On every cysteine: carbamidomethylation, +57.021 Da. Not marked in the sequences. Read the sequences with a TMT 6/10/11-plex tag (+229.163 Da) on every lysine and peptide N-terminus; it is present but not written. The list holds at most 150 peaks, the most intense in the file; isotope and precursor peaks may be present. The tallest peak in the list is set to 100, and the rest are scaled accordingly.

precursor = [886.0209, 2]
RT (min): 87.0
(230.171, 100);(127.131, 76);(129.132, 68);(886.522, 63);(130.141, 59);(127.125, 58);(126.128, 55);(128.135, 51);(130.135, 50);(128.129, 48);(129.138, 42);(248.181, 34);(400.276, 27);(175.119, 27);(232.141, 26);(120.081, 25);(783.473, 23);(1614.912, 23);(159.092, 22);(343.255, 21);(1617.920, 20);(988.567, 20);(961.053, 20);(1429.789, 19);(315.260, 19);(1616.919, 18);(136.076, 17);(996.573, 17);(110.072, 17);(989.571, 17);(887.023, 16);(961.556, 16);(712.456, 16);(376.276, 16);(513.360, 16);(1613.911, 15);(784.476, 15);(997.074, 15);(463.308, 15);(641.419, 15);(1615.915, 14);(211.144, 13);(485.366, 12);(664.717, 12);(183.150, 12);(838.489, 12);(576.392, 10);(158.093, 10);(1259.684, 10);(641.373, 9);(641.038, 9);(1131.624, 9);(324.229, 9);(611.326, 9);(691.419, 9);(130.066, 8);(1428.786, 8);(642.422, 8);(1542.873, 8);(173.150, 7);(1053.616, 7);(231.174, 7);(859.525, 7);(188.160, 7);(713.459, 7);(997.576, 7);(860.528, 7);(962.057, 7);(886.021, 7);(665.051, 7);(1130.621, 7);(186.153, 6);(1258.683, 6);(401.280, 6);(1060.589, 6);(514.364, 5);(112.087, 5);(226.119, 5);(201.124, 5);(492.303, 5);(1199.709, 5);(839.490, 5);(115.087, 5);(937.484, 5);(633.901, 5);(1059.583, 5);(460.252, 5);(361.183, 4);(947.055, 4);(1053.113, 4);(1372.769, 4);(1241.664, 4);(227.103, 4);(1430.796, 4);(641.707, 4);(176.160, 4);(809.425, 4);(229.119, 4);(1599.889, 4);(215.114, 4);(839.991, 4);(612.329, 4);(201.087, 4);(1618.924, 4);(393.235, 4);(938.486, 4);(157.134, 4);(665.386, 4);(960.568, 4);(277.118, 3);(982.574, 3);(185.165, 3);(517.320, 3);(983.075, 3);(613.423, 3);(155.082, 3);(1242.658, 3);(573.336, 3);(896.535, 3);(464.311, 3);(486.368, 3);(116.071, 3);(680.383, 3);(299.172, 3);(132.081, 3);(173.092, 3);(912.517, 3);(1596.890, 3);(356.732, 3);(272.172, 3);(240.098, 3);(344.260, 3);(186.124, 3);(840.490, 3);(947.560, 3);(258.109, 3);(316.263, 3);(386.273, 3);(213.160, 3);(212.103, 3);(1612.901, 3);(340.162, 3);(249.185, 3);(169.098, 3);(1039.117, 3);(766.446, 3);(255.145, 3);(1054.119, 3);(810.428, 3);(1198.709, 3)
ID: LGIQAFEPILVEGR
Confidence in the match: firm
Modified residues: only the fixed ones | Chemical formula: C79[13C]4H136N19[15N]O22 | Monoisotopic mass: 1770.0243 Da | Precursor error: +1.7 ppm | Explained intensity: 58% | Cleavages seen: 12 of 13 | Precursor neutral mass: 1770.027 Da
Ion assignments: y1 175.119, y2 232.141, y3 361.183, y4 460.252, y5 573.336, y7 783.473, y8 912.517, y9 1059.583, y10 1130.621, y11 1258.683, y13 1428.786, b1 343.255, b2 400.276, b3 513.360, b4 641.419, b5 712.456, b6 859.525, b7 988.567, b9 1198.709, y1-NH3 158.093, y2-NH3 215.114, y7-NH3 766.446, y11-NH3 1241.664, a1 315.260, a3 485.366, a4 613.423, a7 960.568, prec^2 886.021, int. GIQ 299.172, int. PIL 324.229, immonium R-NH3 112.087, immonium F 120.081, tag ion 230.171, reporter ion 126.128, reporter ion 127.125, reporter ion 127.131, reporter ion 128.129, reporter ion 128.135, reporter ion 129.132, reporter ion 129.138, reporter ion 130.135, reporter ion 130.141, tag ion isotope 231.174, a1 isotope 316.263, b1 isotope 344.260, b2 isotope 401.280, a3 isotope 486.368, b3 isotope 514.364, b4 isotope 642.422, b5 isotope 713.459, y7 isotope 784.476, b6 isotope 860.528, b7 isotope 989.571, y9 isotope 1060.589, y10 isotope 1131.624, y11-NH3 isotope 1242.658

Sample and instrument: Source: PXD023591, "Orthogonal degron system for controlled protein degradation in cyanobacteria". Taxon: Synechococcus elongatus PCC 7942 = FACHB-805. Conditions of this sample: strain: PCC 7942; method: TMT labelling, nanoLC-MS/MS Q Exactive HF-X, HCD DDA; mixed conditions: uninduced, 2 h induced, 4 h induced degron system (3 replicates each). Protease: trypsin.